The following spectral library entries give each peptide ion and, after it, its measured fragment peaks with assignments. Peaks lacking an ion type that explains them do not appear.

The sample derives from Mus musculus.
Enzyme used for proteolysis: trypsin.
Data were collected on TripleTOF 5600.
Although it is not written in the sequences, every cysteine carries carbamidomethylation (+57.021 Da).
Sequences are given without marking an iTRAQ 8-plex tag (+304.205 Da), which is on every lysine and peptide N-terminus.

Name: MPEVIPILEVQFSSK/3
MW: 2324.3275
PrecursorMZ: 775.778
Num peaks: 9
436.251 78 b1
451.314 100 y1
538.342 43 y2
625.389 30 y3
662.352 47 b3
761.404 47 b4
772.460 47 y4
874.497 77 b5
900.514 26 y5
Chance of being right: 0.99

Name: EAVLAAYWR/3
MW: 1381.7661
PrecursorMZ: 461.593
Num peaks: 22
136.076 32 imm Y
158.092 9 y1-17
159.092 32 imm W
175.119 27 y1
185.130 10 LA internal
256.166 6 LAA internal
322.157 9 YW-28 internal
344.173 28 y2-17
350.151 9 YW internal
361.202 12 y2
406.258 7 a1
434.252 100 b1
477.293 16 a2
505.290 94 b2
507.233 8 y3-17
524.261 23 y3
576.361 11 a3
595.302 34 y4
604.356 45 b3
666.338 52 y5
717.442 7 b4
779.413 37 y6
Chance of being right: 0.99